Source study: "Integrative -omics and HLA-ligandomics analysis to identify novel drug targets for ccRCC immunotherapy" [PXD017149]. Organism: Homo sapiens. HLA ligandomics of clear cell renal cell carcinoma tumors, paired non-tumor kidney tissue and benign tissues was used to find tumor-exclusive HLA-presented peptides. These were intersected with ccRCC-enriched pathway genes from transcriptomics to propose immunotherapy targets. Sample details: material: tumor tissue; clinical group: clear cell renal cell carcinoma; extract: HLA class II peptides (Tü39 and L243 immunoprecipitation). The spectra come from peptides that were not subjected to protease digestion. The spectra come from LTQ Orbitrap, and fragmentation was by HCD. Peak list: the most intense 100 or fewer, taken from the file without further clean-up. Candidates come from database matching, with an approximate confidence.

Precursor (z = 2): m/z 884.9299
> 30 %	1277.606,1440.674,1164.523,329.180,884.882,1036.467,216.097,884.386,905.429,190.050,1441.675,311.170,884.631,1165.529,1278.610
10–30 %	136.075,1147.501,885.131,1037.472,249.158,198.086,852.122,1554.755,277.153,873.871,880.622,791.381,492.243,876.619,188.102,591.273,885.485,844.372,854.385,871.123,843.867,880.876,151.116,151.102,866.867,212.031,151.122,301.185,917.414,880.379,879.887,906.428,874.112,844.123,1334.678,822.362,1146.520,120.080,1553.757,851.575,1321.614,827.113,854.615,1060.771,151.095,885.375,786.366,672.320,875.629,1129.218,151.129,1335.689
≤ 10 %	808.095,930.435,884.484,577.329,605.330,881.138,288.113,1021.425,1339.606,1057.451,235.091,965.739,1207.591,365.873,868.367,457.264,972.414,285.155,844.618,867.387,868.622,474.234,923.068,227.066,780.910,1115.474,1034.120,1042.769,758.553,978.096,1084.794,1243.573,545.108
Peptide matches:
#1 NTLYLQMNSLRAEDT - 99%
Mods: none | Monoisotopic mass: 1767.8461 Da | Intensity explained: 51% | Backbone bonds with an ion: 10 of 14 | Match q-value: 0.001 | Neutral mass: 1767.845 Da | Residues whose order the peaks leave open: N1-T2, S9-L10, A12-E13, D14-T15
What each peak is:
y11: 1277.606
y12: 1440.674
y10: 1164.523
b3: 329.180
y9: 1036.467
b2: 216.097
y8: 905.429
y12 13C: 1441.675
b3-H2O: 311.170
y10 13C: 1165.529
y11 13C: 1278.610
imm Y: 136.075
y10-NH3: 1147.501
y9 13C: 1037.472
internal LY-CO: 249.158
b2-H2O: 198.086
y13 13C: 1554.755
internal LY: 277.153
y7: 791.381
b4: 492.243
a2: 188.102
y5: 591.273
a3: 301.185
y8 13C: 906.428
b11: 1334.678
y10-H2O: 1146.520
y13: 1553.757
b11 13C: 1335.689
a5: 577.329
b5: 605.330
y2: 235.091
b4-H2O: 474.234